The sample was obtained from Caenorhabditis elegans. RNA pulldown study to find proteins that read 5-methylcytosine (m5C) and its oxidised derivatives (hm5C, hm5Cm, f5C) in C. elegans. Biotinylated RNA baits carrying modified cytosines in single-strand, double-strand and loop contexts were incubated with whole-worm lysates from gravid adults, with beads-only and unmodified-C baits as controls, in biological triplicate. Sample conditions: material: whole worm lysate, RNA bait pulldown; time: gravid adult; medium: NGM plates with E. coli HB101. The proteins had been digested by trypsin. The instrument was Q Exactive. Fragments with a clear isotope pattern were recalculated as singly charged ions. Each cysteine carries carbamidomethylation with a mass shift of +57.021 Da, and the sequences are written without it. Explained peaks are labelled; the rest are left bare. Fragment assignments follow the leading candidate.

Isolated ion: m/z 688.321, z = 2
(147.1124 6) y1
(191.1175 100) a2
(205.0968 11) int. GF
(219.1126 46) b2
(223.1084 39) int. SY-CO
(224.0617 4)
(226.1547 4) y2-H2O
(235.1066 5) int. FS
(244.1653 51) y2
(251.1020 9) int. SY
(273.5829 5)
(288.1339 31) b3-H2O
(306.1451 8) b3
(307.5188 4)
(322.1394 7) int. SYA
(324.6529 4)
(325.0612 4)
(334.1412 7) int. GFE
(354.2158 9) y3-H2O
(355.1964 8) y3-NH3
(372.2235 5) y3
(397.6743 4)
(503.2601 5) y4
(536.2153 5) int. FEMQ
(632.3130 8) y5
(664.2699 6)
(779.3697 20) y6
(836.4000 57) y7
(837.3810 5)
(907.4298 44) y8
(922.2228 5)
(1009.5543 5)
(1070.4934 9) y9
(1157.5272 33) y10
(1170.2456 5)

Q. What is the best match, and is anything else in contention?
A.
1. AFSYAGFEMQPK 0.99

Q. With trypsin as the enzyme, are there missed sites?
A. No missed cleavages.